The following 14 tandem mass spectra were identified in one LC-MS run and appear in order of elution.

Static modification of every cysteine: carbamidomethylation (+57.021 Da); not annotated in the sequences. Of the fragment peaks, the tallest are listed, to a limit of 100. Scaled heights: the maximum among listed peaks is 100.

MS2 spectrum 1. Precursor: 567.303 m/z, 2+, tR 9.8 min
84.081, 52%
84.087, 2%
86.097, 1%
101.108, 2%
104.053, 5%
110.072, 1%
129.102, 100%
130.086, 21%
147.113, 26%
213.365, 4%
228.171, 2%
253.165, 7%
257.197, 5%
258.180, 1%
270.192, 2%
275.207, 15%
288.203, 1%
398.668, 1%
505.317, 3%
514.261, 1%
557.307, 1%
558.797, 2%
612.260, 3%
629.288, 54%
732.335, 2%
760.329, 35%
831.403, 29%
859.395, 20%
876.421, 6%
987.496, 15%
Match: LRDEDMVKK (99%)
PTMs: none; Chemical formula: C47H84N14O16S; Monoisotopic mass: 1132.5910 Da; Matched intensity: 94%
Explained peaks:
y(1): 147.11
y(2): 275.21
y(4): 505.32
b(2): 270.19
b(4): 514.26
b(5): 629.29
b(6): 760.33
b(7): 859.40
b(8): 987.50
y(1)-H2O: 129.10
y(1)-NH3: 130.09
y(2)-H2O: 257.20
y(2)-NH3: 258.18
b(5)-NH3: 612.26
a(6): 732.34
a(7): 831.40
internal VK: 228.17
immonium K-NH3: 84.08
immonium L/I: 86.10
immonium K: 101.11
immonium M: 104.05

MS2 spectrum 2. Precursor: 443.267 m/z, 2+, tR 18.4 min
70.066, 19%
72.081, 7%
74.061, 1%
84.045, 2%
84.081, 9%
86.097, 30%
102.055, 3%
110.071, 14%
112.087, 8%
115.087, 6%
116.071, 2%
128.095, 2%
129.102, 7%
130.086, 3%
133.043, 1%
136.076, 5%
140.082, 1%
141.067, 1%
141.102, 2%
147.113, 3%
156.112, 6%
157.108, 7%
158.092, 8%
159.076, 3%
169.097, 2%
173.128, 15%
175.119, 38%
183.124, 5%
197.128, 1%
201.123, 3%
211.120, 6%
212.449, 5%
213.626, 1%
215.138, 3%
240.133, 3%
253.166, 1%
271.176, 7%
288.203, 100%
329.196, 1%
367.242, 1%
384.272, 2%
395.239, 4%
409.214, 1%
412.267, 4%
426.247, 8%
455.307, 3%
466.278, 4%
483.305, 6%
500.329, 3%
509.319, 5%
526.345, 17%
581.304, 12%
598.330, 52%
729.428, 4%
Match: RAALADIR (98%)
PTMs: none; Chemical formula: C37H68N14O11; Monoisotopic mass: 884.5192 Da; Matched intensity: 63%
Explained peaks:
y(1): 175.12
y(2): 288.20
y(7): 729.43
b(4): 412.27
b(5): 483.31
b(6): 598.33
y(1)-H2O: 157.11
y(1)-NH3: 158.09
y(2)-NH3: 271.18
b(2)-NH3: 211.12
b(4)-NH3: 395.24
b(5)-NH3: 466.28
b(6)-NH3: 581.30
a(4): 384.27
a(5): 455.31
immonium L/I: 86.10
immonium R-NH3: 112.09

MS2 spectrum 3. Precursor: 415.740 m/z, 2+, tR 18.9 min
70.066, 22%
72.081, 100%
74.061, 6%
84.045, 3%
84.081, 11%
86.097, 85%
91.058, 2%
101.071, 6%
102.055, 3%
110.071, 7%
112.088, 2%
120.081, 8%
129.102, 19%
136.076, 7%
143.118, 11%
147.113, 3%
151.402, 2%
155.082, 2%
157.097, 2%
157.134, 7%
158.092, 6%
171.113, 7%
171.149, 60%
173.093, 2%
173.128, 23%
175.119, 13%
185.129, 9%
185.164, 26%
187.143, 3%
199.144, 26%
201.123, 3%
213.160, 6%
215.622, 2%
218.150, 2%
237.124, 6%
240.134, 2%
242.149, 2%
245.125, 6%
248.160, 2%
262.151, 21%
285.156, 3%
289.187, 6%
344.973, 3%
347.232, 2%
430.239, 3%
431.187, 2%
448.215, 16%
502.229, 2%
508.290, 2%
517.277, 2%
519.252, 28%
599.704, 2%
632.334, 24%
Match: VVIAGESR (98%)
PTMs: none; Chemical formula: C35H63N11O12; Monoisotopic mass: 829.4658 Da; Matched intensity: 72%
Explained peaks:
y(1): 175.12
y(2): 262.15
y(4): 448.22
y(5): 519.25
y(6): 632.33
b(2): 199.14
y(1)-NH3: 158.09
y(2)-NH3: 245.13
y(4)-NH3: 431.19
y(5)-NH3: 502.23
a(2): 171.15
internal IA-CO: 157.13
internal IA: 185.13
internal VI-CO: 185.16
internal VI: 213.16
internal IAG: 242.15
immonium V: 72.08
immonium E-H2O: 84.05
immonium L/I: 86.10
immonium E: 102.06
immonium R-NH3: 112.09

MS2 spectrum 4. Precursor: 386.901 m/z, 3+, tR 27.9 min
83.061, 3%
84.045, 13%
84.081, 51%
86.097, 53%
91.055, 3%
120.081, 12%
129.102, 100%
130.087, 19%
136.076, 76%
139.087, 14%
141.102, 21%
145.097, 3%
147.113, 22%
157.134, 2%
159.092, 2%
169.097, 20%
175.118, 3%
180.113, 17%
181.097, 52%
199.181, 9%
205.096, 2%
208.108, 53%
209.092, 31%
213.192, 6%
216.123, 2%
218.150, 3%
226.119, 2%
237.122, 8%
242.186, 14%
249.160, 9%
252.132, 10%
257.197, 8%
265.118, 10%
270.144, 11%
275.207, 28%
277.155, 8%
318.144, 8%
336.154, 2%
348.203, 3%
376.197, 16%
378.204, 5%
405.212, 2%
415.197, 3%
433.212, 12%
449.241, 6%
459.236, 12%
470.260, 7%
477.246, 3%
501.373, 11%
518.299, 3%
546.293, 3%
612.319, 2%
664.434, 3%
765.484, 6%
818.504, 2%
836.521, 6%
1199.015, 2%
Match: QPPATYLIKK (99%)
PTMs: none; Chemical formula: C55H91N13O14; Monoisotopic mass: 1157.6808 Da; Matched intensity: 77%
Explained peaks:
y(1): 147.11
y(2): 275.21
y(4): 501.37
y(5): 664.43
y(6): 765.48
y(7): 836.52
b(2): 226.12
y(1)-H2O: 129.10
y(1)-NH3: 130.09
y(2)-H2O: 257.20
y(7)-H2O: 818.50
b(2)-H2O: 208.11
b(2)-NH3: 209.09
b(4)-H2O: 376.20
b(5)-H2O: 477.25
internal PA-CO: 141.10
internal PA: 169.10
internal TY-CO: 237.12
internal IK: 242.19
internal YL-CO: 249.16
internal PAT-H2O: 252.13
internal TY: 265.12
internal PAT: 270.14
internal YL: 277.16
internal ATY-H2O: 318.14
internal ATY: 336.15
internal ATYL: 449.24
internal PATYL: 546.29
immonium Q-NH3: 84.05
immonium K-NH3: 84.08
immonium L/I: 86.10
immonium Y: 136.08

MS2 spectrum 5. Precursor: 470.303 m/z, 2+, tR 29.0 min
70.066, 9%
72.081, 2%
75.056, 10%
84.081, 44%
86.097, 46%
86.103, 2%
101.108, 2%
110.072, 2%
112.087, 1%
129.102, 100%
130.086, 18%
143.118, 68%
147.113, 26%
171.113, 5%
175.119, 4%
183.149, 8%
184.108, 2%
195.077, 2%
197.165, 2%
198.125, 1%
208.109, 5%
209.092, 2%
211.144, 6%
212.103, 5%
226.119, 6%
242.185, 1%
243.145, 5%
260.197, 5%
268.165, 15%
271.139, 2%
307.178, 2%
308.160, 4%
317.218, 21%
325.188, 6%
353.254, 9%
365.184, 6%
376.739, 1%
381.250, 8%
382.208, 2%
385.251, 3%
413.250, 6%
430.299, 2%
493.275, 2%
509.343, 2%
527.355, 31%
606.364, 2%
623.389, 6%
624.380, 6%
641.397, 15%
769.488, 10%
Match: GIKNPIGLK (99%)
PTMs: none; Chemical formula: C43H78N12O11; Monoisotopic mass: 938.5913 Da; Matched intensity: 88%
Explained peaks:
y(1): 147.11
y(2): 260.20
y(3): 317.22
y(4): 430.30
y(5): 527.36
y(6): 641.40
y(7): 769.49
y(7)²⁺: 385.25
b(2): 171.11
b(4): 413.25
b(6): 623.39
y(1)-H2O: 129.10
y(1)-NH3: 130.09
y(2)-H2O: 242.19
y(7)-NH3²⁺: 376.74
b(4)-H2O²⁺: 198.13
b(5)-NH3: 493.28
b(6)-NH3: 606.36
a(2): 143.12
internal PI-CO: 183.15
internal NP-CO: 184.11
internal PI: 211.14
internal NP: 212.10
internal KN: 243.15
internal PIG: 268.17
internal NPI: 325.19
internal PIGL: 381.25
internal NPIG: 382.21
immonium P: 70.07
immonium K-NH3: 84.08
immonium L/I: 86.10
immonium K: 101.11

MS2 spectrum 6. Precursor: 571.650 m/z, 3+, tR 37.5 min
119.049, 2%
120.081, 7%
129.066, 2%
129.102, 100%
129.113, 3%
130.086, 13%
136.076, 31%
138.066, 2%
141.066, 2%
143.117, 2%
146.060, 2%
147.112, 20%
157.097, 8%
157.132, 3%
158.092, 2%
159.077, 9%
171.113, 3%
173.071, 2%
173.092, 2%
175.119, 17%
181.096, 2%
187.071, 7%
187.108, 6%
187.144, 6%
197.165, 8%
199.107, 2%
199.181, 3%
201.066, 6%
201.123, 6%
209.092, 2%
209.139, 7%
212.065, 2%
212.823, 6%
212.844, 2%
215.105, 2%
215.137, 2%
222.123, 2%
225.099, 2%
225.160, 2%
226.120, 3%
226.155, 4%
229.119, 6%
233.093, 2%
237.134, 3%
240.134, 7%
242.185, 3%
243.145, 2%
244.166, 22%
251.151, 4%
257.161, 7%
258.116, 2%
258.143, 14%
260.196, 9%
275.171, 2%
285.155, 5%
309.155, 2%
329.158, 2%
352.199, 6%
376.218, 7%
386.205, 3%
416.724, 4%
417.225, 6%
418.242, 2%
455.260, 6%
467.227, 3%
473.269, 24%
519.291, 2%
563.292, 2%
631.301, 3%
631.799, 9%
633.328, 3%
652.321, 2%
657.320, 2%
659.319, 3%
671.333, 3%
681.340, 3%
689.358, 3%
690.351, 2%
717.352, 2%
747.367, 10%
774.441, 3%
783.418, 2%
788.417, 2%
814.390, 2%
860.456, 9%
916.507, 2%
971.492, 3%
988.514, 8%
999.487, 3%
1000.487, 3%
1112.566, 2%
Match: KIGVQFTHITDPTQK (99%)
PTMs: none; Chemical formula: C77H125N21O23; Monoisotopic mass: 1711.9257 Da; Matched intensity: 38%
Explained peaks:
y(1): 147.11
y(2): 275.17
y(3): 376.22
y(4): 473.27
b(2): 242.19
b(7): 774.44
y(1)-H2O: 129.10
y(1)-NH3: 130.09
y(2)-H2O: 257.16
y(2)-NH3: 258.14
y(4)-H2O: 455.26
y(6)-H2O: 671.33
b(2)-NH3: 225.16
immonium F: 120.08

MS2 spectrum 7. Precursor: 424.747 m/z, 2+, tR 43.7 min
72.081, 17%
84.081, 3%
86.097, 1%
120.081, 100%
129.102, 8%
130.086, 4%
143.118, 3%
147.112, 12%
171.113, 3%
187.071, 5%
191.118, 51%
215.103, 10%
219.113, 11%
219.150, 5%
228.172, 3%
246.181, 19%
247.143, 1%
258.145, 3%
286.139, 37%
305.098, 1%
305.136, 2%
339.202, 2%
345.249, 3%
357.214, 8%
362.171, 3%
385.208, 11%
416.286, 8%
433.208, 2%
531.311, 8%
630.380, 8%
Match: AFVDAVVK (99%)
PTMs: none; Chemical formula: C40H65N9O11; Monoisotopic mass: 847.4804 Da; Matched intensity: 95%
Explained peaks:
y(1): 147.11
y(2): 246.18
y(3): 345.25
y(4): 416.29
y(5): 531.31
y(6): 630.38
b(2): 219.11
b(4): 433.21
y(1)-H2O: 129.10
y(1)-NH3: 130.09
y(2)-H2O: 228.17
a(2): 191.12
internal AV-CO: 143.12
internal AV: 171.11
internal DA: 187.07
internal VD: 215.10
internal FV-CO: 219.15
internal FV: 247.14
internal VDA: 286.14
internal FVD: 362.17
internal VDAV: 385.21
immonium V: 72.08
immonium K-NH3: 84.08
immonium F: 120.08

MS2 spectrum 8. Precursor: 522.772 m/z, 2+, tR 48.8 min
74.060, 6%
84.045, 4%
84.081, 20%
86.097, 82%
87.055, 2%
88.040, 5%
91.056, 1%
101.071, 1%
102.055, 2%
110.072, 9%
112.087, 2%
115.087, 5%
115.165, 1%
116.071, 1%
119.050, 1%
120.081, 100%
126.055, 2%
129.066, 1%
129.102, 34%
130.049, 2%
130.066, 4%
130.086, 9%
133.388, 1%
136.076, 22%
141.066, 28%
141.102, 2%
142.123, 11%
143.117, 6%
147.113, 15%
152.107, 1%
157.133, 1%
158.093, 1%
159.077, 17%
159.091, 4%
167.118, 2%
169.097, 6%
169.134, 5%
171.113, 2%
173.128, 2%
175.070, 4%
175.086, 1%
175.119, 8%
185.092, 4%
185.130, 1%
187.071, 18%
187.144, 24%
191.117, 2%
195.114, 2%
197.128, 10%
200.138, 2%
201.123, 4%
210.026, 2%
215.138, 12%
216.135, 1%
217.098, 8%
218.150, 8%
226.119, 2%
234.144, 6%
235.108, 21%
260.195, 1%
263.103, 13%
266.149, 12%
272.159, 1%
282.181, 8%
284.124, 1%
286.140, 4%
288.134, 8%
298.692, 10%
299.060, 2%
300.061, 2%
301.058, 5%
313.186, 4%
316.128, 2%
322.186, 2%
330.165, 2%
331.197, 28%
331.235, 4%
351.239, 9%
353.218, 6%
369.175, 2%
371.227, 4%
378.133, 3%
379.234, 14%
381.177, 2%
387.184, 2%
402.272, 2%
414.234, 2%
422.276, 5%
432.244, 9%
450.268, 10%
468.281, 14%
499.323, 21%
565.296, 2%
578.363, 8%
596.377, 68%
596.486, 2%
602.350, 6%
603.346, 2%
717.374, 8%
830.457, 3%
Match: ADFDPPALAK (99%)
PTMs: none; Chemical formula: C48H73N11O15; Monoisotopic mass: 1043.5288 Da; Matched intensity: 59%
Explained peaks:
y(1): 147.11
y(2): 218.15
y(3): 331.24
y(4): 402.27
y(5): 499.32
y(6): 596.38
y(6)²⁺: 298.69
b(2): 187.07
y(1)-H2O: 129.10
y(1)-NH3: 130.09
y(2)-H2O: 200.14
y(2)-NH3: 201.12
b(3)-H2O: 316.13
a(2): 159.08
internal PA-CO: 141.10
internal AL-CO: 157.13
internal PP-CO: 167.12
internal PA: 169.10
internal AL: 185.13
internal PP: 195.11
internal DF-CO: 235.11
internal DF: 263.10
internal PPA: 266.15
internal PAL: 282.18
internal PALA: 353.22
internal PPAL: 379.23
internal DPPA: 381.18
internal PPALA: 450.27
immonium K-NH3: 84.08
immonium L/I: 86.10
immonium D: 88.04
immonium F: 120.08

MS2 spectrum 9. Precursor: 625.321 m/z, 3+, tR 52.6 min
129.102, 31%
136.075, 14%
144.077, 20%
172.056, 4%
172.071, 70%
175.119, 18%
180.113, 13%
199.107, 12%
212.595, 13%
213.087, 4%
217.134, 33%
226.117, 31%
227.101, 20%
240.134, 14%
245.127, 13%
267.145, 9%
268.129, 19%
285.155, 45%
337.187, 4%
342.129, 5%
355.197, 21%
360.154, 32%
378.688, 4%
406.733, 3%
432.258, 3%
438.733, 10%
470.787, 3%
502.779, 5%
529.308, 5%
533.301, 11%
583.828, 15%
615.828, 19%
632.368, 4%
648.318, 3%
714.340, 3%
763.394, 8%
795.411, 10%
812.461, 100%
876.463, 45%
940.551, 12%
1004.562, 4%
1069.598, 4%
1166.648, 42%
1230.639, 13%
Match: NGIPFDPEKPM(+15.99)VTSGIR (99%)
PTMs: oxidation on M11; Chemical formula: C82H132N22O26S; Monoisotopic mass: 1872.9404 Da; Matched intensity: 71%
Explained peaks:
y(1): 175.12
y(4): 432.26
y(5): 533.30
y(6): 632.37
y(8): 876.46
y(8)²⁺: 438.73
y(9): 1004.56
y(9)²⁺: 502.78
y(11): 1230.64
y(11)²⁺: 615.83
y(14)²⁺: 795.41
b(2): 172.07
b(3): 285.16
y(8)-CH4SO: 812.46
y(8)-CH4SO²⁺: 406.73
y(9)-CH4SO: 940.55
y(10)-CH4SO: 1069.60
y(11)-CH4SO: 1166.65
y(11)-CH4SO²⁺: 583.83
b(3)-H2O: 267.15
b(3)-NH3: 268.13
a(2): 144.08
internal PEK-H2O: 337.19
internal DPE: 342.13
internal PEK: 355.20
internal PFD: 360.15
internal PFDPEK: 714.34

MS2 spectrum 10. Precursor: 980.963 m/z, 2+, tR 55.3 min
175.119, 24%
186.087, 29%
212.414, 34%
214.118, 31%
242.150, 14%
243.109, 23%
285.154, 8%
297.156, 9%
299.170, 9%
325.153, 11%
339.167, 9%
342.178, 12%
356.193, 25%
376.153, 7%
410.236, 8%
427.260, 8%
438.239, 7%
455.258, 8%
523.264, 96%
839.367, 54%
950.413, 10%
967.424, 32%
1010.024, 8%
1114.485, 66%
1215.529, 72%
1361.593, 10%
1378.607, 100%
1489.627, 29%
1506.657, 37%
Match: VNAGLQYTFQSNDGGYAR (99%)
PTMs: none; Chemical formula: C85H125N25O29; Monoisotopic mass: 1959.9075 Da; Matched intensity: 90%
Explained peaks:
y(1): 175.12
y(5): 523.26
y(8): 839.37
y(9): 967.42
y(10): 1114.49
y(11): 1215.53
y(12): 1378.61
y(13): 1506.66
b(2): 214.12
b(3): 285.15
b(4): 342.18
b(5): 455.26
y(9)-NH3: 950.41
y(12)-NH3: 1361.59
y(13)-NH3: 1489.63
b(4)-NH3: 325.15
b(5)-NH3: 438.24
internal NA: 186.09
internal LQ: 242.15
internal NAG: 243.11
internal GLQ: 299.17
internal NAGL: 356.19

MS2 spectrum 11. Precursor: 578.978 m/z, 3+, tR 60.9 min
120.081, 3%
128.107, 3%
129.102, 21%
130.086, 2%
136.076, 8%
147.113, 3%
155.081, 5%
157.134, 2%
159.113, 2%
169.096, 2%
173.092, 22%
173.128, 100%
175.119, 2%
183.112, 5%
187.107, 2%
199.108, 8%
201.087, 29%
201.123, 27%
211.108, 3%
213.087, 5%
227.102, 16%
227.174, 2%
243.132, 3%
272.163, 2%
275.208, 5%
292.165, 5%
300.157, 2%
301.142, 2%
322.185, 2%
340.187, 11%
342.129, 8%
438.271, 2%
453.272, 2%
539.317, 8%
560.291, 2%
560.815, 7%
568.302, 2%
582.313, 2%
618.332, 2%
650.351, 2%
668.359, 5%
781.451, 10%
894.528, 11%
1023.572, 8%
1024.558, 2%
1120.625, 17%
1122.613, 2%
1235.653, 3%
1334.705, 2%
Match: SLAEVDPELLETYKK (99%)
PTMs: none; Chemical formula: C78H127N17O27; Monoisotopic mass: 1733.9087 Da; Matched intensity: 91%
Explained peaks:
y(1): 147.11
y(2): 275.21
y(3): 438.27
y(4): 539.32
y(5): 668.36
y(6): 781.45
y(7): 894.53
y(8): 1023.57
y(9): 1120.63
y(9)²⁺: 560.82
y(10): 1235.65
y(10)²⁺: 618.33
b(2): 201.12
b(3): 272.16
y(1)-H2O: 129.10
y(1)-NH3: 130.09
y(5)-H2O: 650.35
b(2)-H2O: 183.11
a(2): 173.13
internal AE-CO: 173.09
internal PE-CO: 199.11
internal AE: 201.09
internal DP: 213.09
internal PE: 227.10
internal LL: 227.17
internal EL: 243.13
internal YK: 292.17
internal AEV: 300.16
internal PEL: 340.19
internal DPE: 342.13
internal PELL: 453.27
internal PELLE: 582.31
immonium Y: 136.08

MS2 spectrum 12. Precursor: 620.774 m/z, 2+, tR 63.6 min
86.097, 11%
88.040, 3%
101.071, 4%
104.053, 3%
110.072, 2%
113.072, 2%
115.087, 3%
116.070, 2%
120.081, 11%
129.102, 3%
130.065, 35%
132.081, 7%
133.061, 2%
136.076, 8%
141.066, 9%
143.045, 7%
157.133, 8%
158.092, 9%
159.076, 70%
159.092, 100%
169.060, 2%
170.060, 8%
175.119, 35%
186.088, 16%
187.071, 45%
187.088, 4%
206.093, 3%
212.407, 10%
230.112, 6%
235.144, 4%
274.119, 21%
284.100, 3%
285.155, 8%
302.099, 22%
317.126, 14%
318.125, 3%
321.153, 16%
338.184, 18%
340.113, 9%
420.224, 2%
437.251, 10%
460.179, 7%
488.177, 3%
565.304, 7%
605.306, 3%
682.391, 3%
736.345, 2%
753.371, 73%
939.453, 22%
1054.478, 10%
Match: DADWMGQVYR (99%)
PTMs: none; Chemical formula: C54H77N15O17S; Monoisotopic mass: 1239.5343 Da; Matched intensity: 75%
Explained peaks:
y(1): 175.12
y(2): 338.18
y(3): 437.25
y(4): 565.30
y(6): 753.37
y(7): 939.45
y(8): 1054.48
b(2): 187.07
b(3): 302.10
b(4): 488.18
y(1)-NH3: 158.09
y(2)-NH3: 321.15
y(3)-NH3: 420.22
y(5)-NH3: 605.31
y(6)-NH3: 736.35
b(2)-H2O: 169.06
a(1): 88.04
a(2): 159.08
a(4): 460.18
internal GQ: 186.09
internal GQV: 285.16
internal MGQ: 317.13
internal WM: 318.13
immonium Q: 101.07
immonium M: 104.05
immonium Y: 136.08
immonium W: 159.09

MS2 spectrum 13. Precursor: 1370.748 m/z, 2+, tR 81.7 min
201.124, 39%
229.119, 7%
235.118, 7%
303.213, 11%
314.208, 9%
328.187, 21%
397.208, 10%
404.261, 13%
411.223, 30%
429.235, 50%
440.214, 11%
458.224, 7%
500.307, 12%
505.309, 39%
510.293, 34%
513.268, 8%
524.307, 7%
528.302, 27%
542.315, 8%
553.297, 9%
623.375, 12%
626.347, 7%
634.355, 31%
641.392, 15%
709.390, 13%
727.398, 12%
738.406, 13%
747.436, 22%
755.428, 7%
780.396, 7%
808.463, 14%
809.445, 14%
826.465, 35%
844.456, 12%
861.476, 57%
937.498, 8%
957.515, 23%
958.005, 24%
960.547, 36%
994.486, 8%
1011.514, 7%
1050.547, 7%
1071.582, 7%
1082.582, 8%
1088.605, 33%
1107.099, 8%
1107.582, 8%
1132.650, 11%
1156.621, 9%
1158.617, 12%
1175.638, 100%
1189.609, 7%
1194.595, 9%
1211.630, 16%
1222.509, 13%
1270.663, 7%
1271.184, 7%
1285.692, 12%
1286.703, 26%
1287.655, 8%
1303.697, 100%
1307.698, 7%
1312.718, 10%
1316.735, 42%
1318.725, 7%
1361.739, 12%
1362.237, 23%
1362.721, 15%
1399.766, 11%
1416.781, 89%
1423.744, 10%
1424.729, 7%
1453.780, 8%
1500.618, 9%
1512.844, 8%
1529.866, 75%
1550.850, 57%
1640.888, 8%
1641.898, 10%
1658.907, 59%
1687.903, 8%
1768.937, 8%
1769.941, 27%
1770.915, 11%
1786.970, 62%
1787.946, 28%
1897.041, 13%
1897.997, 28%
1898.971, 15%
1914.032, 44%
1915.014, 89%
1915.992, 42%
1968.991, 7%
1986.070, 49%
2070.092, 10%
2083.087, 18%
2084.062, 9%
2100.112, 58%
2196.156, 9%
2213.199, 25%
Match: TVLDVLNAQQELLQSQVNLETTKR (99%)
PTMs: none; Chemical formula: C117H202N34O41; Monoisotopic mass: 2739.4767 Da; Matched intensity: 73%
Explained peaks:
y(2): 303.21
y(3): 404.26
y(4): 505.31
y(5): 634.36
y(6): 747.44
y(7): 861.48
y(8): 960.55
y(9): 1088.61
y(10): 1175.64
y(11): 1303.70
y(12): 1416.78
y(13): 1529.87
y(14): 1658.91
y(15): 1786.97
y(16): 1915.01
y(16)²⁺: 958.01
y(17): 1986.07
y(18): 2100.11
y(18)²⁺: 1050.55
y(19): 2213.20
y(19)²⁺: 1107.10
y(20)²⁺: 1156.62
b(2): 201.12
b(3): 314.21
b(4): 429.24
b(5): 528.30
b(6): 641.39
b(7): 755.43
b(8): 826.47
b(10): 1082.58
b(11): 1211.63
y(7)-NH3: 844.46
y(9)-NH3: 1071.58
y(10)-NH3: 1158.62
y(11)-H2O: 1285.69
y(12)-NH3: 1399.77
y(13)-NH3: 1512.84
y(14)-H2O: 1640.89
y(14)-NH3: 1641.90
y(15)-H2O: 1768.94
y(15)-NH3: 1769.94
y(16)-NH3: 1898.00
y(18)-NH3: 2083.09
y(19)-NH3: 2196.16
b(4)-H2O: 411.22
b(5)-H2O: 510.29
b(6)-H2O: 623.38
b(7)-NH3: 738.41
b(8)-H2O: 808.46
b(8)-NH3: 809.45
b(9)-NH3: 937.50
b(11)-NH3: 1194.60
b(12)-NH3: 1307.70
a(5): 500.31
precursor-H2O²⁺: 1361.74
precursor-NH3²⁺: 1362.24
internal LD: 229.12
internal VLD: 328.19
internal NLET: 458.22

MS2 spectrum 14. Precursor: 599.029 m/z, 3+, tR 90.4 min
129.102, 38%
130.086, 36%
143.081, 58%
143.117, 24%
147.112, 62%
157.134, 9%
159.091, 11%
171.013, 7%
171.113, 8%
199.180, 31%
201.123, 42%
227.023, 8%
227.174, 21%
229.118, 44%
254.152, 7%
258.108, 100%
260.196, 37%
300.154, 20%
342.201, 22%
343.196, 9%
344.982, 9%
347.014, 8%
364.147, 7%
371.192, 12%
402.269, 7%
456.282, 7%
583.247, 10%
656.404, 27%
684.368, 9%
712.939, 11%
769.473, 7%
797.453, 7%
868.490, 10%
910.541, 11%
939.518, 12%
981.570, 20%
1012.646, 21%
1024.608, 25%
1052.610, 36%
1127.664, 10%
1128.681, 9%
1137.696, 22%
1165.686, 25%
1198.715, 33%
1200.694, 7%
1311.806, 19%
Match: AADLLIADLDRLLAALK (99%)
PTMs: none; Chemical formula: C81H143N21O24; Monoisotopic mass: 1794.0615 Da; Matched intensity: 68%
Explained peaks:
y(1): 147.11
y(2): 260.20
y(4): 402.27
y(9): 1012.65
y(10): 1127.66
y(11): 1198.72
y(12): 1311.81
y(12)²⁺: 656.40
y(13)²⁺: 712.94
b(2): 143.08
b(3): 258.11
b(4): 371.19
y(1)-H2O: 129.10
y(1)-NH3: 130.09
a(4): 343.20
internal LL-CO: 199.18
internal DL-CO: 201.12
internal LL: 227.17
internal DL: 229.12
internal ADL: 300.15
internal DLL: 342.20

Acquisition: The sample analysed here came from Hyphomicrobium sp. MC8b. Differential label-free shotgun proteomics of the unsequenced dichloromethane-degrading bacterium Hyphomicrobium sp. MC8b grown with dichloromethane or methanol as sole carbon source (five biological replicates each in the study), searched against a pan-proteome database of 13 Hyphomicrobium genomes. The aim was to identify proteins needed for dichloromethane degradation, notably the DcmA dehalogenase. Sample conditions: strain: MC8b; material: cells; medium: mineral minimal medium; time: exponential phase; genome: PRJEB40967. Digestion of the proteins employed trypsin. Acquired on Q Exactive HF.